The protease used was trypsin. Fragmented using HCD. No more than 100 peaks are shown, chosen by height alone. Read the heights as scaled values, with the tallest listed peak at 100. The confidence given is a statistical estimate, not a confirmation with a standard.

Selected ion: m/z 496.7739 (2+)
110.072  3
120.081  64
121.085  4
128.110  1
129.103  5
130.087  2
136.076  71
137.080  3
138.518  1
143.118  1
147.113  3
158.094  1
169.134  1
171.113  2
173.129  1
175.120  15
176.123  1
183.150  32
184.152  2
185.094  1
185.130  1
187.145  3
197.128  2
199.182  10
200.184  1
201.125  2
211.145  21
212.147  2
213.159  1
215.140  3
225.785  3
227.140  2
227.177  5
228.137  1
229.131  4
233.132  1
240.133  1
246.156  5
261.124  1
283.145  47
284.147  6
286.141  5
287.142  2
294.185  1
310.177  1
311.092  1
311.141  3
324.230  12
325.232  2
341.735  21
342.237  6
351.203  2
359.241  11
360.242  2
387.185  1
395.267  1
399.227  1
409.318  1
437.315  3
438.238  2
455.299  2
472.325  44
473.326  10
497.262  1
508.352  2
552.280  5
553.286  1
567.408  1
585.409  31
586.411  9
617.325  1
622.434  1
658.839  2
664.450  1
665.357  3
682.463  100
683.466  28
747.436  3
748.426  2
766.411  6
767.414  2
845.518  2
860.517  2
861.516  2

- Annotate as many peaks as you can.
  y1+ +K (147.113) | y2+ +F (294.185) | y3+ +G (351.203) | y4+ +S (438.238) | y5+ +N (552.280) | y6+ +L (665.357) | y7+ +T (766.411) | b2+ +(ac)-AI (227.140) | y1-H2O+ (129.103) | y1-NH3+ (130.087) | b3-H2O+ (310.177) | immonium F (120.081) | immonium F 13C (121.085) | y5+ 13C (553.286) | y7+ 13C (767.414)

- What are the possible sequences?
    (ac)-AITLNSGFK (0.99)